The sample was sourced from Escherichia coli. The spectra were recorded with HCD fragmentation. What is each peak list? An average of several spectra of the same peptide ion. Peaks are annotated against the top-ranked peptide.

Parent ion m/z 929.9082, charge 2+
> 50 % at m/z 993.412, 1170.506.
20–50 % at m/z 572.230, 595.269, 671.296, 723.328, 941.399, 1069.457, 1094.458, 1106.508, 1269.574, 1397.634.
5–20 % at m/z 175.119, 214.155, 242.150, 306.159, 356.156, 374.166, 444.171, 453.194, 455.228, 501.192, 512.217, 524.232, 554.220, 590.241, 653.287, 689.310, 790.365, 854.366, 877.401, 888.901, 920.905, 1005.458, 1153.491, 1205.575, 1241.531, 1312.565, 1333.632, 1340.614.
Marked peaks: 175.119 -> y1 +R, 306.159 -> y2 +M, 453.194 -> y3 +M(+15.99), 524.232 -> y4 +A, 595.269 -> y5 +A, 723.328 -> y6 +Q, 854.366 -> y7 +M, 941.399 -> y8 +S, 1069.457 -> y9 +Q, 1170.506 -> y10 +T, 1269.574 -> y11 +V, 1340.614 -> y12 +A, 1397.634 -> y13 +G, 590.241 -> b7, 689.310 -> b8 +V, 790.365 -> b9 +T, 877.401 -> y8-CH4SO, 1005.458 -> y9-CH4SO, 1106.508 -> y10-CH4SO, 1205.575 -> y11-CH4SO, 1333.632 -> y13-CH4SO, 444.171 -> b5-H2O, 501.192 -> b6-H2O, 572.230 -> b7-H2O, 671.296 -> b8-H2O, 920.905 -> p-H2O^2
Assignment: TDSGTGAVTQSMQAAM(+15.99)MR (0.80); TDSGTGAVTQSMQAAMM(+15.99)R (0.15)
These differ only in where the modification sits.
Taxon: Escherichia coli